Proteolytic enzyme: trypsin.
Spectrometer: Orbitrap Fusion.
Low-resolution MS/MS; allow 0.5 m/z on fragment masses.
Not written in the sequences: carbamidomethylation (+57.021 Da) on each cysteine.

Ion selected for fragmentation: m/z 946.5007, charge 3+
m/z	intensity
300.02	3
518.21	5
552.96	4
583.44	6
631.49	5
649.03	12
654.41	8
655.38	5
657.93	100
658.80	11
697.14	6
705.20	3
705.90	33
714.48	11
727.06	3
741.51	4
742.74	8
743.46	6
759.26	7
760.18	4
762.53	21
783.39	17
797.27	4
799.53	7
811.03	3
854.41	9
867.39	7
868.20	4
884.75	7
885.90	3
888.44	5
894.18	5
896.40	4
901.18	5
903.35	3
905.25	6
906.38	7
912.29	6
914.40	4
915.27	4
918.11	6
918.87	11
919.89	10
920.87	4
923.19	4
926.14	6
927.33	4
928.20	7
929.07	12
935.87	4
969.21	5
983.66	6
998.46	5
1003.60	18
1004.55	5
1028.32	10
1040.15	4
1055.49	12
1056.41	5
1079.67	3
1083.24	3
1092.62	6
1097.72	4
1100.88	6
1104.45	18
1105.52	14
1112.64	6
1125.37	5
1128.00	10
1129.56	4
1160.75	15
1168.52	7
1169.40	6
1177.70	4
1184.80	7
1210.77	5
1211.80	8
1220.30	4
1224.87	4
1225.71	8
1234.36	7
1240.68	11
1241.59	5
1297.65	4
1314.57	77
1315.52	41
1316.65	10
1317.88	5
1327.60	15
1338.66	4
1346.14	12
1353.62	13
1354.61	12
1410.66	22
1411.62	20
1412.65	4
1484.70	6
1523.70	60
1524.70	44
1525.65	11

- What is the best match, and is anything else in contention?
  LWVALAEAEQELGLPITDEQIEELK [secure, 99%]

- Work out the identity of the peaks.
  518.21 -> y4, 759.26 -> y6, 888.44 -> y7, 1003.60 -> y8, 1104.45 -> y9, 1314.57 -> y11, 657.93 -> y11(2+), 714.48 -> y12(2+), 1484.70 -> y13, 742.74 -> y13(2+), 799.53 -> y14(2+), 1028.32 -> y18(2+), 1092.62 -> y19(2+), 1128.00 -> y20(2+), 300.02 -> b2, 583.44 -> b5, 654.41 -> b6, 783.39 -> b7, 854.41 -> b8, 1240.68 -> b11, 1353.62 -> b12, 1410.66 -> b13, 705.90 -> b13(2+), 1523.70 -> b14, 762.53 -> b14(2+), 867.39 -> b16(2+), 1160.75 -> b21(2+), 1346.14 -> b24(2+), 918.87 -> y16-H2O(2+), 760.18 -> y6+i, 1004.55 -> y8+i, 1105.52 -> y9+i, 1241.59 -> b11+i, 1315.52 -> y11+i, 1354.61 -> b12+i, 1411.62 -> b13+i, 1524.70 -> b14+i

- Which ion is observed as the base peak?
  The ion at m/z 657.93 is y11(2+), corresponding to the last 11 residues (PITDEQIEELK), charge 2+.

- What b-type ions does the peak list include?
  b2, b5, b6, b7, b8, b11, b12, b13, b14, b16, b21 and b24.

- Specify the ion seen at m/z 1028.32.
  Peak m/z 1028.32 -> y18(2+): the last 18 residues (AEQELGLPITDEQIEELK), charge 2+.